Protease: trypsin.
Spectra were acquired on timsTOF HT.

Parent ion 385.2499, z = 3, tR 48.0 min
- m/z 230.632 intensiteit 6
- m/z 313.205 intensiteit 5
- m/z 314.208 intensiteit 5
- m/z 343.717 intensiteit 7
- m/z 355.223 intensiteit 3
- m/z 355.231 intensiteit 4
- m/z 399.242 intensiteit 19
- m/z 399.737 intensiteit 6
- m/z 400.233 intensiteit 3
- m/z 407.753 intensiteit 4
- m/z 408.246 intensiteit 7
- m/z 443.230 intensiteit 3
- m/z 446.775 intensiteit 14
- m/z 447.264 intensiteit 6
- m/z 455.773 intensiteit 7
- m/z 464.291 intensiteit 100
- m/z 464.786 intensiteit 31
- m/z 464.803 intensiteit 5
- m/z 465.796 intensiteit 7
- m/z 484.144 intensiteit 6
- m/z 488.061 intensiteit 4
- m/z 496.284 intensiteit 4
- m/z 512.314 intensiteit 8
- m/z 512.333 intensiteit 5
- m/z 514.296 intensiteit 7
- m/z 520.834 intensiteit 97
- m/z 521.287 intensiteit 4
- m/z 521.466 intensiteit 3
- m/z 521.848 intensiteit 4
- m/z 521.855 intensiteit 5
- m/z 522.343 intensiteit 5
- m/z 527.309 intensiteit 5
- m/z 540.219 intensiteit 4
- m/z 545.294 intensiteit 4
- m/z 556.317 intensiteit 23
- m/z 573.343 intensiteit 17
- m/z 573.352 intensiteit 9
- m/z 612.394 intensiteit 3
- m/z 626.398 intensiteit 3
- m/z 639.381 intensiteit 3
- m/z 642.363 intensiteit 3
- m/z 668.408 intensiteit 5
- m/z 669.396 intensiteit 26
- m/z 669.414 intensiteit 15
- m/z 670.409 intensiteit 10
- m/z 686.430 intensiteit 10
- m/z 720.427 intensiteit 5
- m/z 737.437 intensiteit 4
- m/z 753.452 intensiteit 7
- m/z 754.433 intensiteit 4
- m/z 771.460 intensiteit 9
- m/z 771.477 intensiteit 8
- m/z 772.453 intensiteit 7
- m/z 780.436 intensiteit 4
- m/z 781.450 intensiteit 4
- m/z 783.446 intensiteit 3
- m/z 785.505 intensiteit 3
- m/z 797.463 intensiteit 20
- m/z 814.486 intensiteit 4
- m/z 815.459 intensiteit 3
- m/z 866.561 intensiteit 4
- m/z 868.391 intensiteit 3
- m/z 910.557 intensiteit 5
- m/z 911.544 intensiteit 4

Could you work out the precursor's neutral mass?
The m/z less the proton mass (1.00728), all multiplied by 3, is 1152.728 Da.

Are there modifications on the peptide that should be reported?
No, none to report.

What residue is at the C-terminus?
Arginine, i.e. R.

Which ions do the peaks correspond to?
- y3(2+) +ERR, 230.632
- y4 +L, 573.343
- y5 +I, 686.430
- y5(2+), 343.717
- y6 +Q, 814.486
- y6(2+), 407.753
- y7(2+) +L, 464.291
- y8(2+) +L, 520.834
- y3-NH3, 443.230
- y4-NH3, 556.317
- y5-H2O, 668.408
- y5-NH3, 669.396
- y6-NH3, 797.463
- y6-NH3(2+), 399.242
- y7-NH3, 910.557
- y7-NH3(2+), 455.773
- y8-NH3(2+), 512.314
- int LLQ, 355.231

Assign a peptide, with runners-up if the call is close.
LLLQILERR
Match probability: 99%

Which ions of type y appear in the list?
y3, y4, y5, y6, y7 and y8.

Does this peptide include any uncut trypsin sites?
Cleavage did not occur after R8; the total is 1.

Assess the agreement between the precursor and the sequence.
Taking 385.2520 as the calculated m/z, the error equals -5.5 ppm.

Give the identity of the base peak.
m/z 464.291 is assigned as y7(2+), that is, the last 7 residues (LQILERR), charge 2+.